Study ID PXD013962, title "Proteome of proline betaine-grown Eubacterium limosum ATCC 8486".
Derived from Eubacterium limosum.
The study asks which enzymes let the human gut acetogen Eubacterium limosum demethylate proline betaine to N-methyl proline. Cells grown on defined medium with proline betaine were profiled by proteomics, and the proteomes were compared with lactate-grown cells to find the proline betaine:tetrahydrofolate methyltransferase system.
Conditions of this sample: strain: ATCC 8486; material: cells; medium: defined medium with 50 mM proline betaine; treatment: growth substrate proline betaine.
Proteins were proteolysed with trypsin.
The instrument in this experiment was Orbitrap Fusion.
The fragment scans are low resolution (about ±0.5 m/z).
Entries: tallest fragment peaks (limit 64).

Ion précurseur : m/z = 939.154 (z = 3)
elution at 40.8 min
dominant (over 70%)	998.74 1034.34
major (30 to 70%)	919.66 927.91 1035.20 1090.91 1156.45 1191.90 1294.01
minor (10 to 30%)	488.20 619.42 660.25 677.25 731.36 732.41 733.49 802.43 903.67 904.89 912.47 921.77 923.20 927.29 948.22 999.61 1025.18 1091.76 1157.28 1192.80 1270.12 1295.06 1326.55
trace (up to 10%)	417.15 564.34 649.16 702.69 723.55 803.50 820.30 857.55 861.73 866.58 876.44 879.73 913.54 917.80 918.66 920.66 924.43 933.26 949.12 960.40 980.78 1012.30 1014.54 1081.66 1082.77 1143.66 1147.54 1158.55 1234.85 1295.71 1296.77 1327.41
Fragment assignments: 723.55 -> y7; 879.73 -> y9; 1295.71 -> y13; 919.66 -> y18++; 948.22 -> y19++; 998.74 -> y20++; 1034.34 -> y21++; 1090.91 -> y22++; 1156.45 -> y23++; 1191.90 -> y24++; 1294.01 -> y26++; 820.30 -> b8; 1025.18 -> y21-H2O++; 1081.66 -> y22-H2O++; 417.15 -> b4-NH3; 488.20 -> b5-NH3; 731.36 -> b7-H2O; 732.41 -> b7-NH3; 802.43 -> b8-H2O; 933.26 -> precursor-H2O+++; 1296.77 -> y13 isotope
Call: QTGFAMLATGSVQEVMDLGGVAHLAAIK
ID confidence: good, 90%
PTMs: none
Formula: C123H203N33O38S2
Monoisotopic mass: 2814.4408 Da
Share of listed intensity explained: 51%
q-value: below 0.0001
Protein match: Pyruvate:ferredoxin oxidoreductase (nifJ, A0AAC9W427)
Measured neutral mass: 2814.440 Da